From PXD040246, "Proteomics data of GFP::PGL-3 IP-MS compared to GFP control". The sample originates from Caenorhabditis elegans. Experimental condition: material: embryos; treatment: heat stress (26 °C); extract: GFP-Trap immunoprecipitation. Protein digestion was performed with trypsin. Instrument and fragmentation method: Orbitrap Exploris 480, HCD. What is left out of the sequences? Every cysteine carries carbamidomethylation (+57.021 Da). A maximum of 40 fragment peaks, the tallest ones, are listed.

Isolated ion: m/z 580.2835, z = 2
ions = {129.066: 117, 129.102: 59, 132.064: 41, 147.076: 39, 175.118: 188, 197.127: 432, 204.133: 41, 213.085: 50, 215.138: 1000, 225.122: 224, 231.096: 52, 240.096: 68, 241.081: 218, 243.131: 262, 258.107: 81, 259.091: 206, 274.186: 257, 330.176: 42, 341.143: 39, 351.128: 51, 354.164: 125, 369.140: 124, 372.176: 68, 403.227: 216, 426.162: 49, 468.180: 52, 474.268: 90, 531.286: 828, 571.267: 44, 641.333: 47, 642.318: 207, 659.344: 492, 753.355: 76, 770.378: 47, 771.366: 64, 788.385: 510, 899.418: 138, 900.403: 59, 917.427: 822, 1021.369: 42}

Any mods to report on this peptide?
No modification to report.

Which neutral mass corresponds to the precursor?
1158.552 Da, where the mass equals 2 times (m/z − 1.00728).

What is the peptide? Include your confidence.
EIEEQGAEVR
Estimated confidence: very strong
Other contenders: none

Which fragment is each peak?
129.07 [GA internal], 175.12 [y1], 215.14 [a2], 225.12 [b2-H2O], 231.10 [EE-CO internal], 240.10 [EQ-H2O internal], 241.08 [EE-H2O internal], 243.13 [b2], 258.11 [EQ internal], 259.09 [EE internal], 274.19 [y2], 330.18 [y6 2+], 354.16 [b3-H2O], 372.18 [b3], 403.23 [y3], 474.27 [y4], 531.29 [y5], 641.33 [y6-H2O], 642.32 [y6-NH3], 659.34 [y6], 770.38 [y7-H2O], 771.37 [y7-NH3], 788.39 [y7], 899.42 [y8-H2O], 900.40 [y8-NH3], 917.43 [y8]

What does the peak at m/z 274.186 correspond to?
The ion observed at m/z 274.186 is y2. It represents the last 2 residues (VR), charge 1+.

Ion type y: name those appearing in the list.
y1, y2, y3, y4, y5, y6, y7 and y8.

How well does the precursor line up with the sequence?
That is an error of +0.7 ppm, since the calculated m/z is 580.2831.

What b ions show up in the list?
b2 and b3.